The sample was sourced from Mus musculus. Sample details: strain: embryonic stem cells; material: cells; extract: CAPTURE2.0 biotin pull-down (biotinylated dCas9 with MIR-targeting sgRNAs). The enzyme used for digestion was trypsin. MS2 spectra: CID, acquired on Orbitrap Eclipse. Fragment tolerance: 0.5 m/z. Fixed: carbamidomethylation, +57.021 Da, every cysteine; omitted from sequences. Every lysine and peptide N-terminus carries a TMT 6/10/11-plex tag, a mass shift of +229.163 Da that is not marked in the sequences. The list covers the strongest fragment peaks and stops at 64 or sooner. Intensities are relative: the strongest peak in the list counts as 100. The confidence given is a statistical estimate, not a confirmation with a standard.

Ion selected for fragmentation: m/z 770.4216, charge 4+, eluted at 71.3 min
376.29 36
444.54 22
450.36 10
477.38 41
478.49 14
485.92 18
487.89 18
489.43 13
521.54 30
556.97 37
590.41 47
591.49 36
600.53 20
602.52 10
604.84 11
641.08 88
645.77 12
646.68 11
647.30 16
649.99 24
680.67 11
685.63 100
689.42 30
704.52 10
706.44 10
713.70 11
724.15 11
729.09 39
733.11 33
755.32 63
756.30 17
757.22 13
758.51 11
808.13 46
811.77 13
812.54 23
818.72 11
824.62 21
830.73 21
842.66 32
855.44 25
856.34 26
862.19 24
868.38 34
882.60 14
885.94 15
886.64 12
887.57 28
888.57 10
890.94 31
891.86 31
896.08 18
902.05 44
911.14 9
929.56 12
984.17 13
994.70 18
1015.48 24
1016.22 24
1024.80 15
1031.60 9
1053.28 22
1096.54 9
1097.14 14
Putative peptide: ATAAAAAAAAAASVASASSSSTAGSPTVLTK
Reliability: 99%
Monoisotopic mass: 3077.6610 Da
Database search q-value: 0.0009
Order not fixed by the main ion series: A1-A12, S13-V14, A17-S18, T22-A23, P26-V28
Interpreted peaks:
376.29 36 y1
444.54 22 y6++
450.36 10 n/a
477.38 41 y2
478.49 14 y2 isotope
485.92 18 n/a
487.89 18 y7++
489.43 13 n/a
521.54 30 n/a
556.97 37 n/a
590.41 47 y3
591.49 36 n/a
600.53 20 n/a
602.52 10 y10++
604.84 11 n/a
641.08 88 n/a
645.77 12 n/a
646.68 11 n/a
647.30 16 n/a
649.99 24 n/a
680.67 11 n/a
685.63 100 b15++
689.42 30 y4 or y12++
704.52 10 n/a
706.44 10 n/a
713.70 11 n/a
724.15 11 n/a
729.09 39 b16++
733.11 33 y13++
755.32 63 n/a
756.30 17 n/a
757.22 13 n/a
758.51 11 n/a
808.13 46 b18++
811.77 13 n/a
812.54 23 n/a
818.72 11 n/a
824.62 21 n/a
830.73 21 n/a
842.66 32 b19-H2O++
855.44 25 y16++
856.34 26 n/a
862.19 24 n/a
868.38 34 n/a
882.60 14 n/a
885.94 15 n/a
886.64 12 n/a
887.57 28 y6
888.57 10 y6 isotope
890.94 31 y17++
891.86 31 n/a
896.08 18 n/a
902.05 44 n/a
911.14 9 n/a
929.56 12 n/a
984.17 13 y19++
994.70 18 n/a
1015.48 24 n/a
1016.22 24 n/a
1024.80 15 b23++
1031.60 9 y8
1053.28 22 b24++
1096.54 9 b25++
1097.14 14 n/a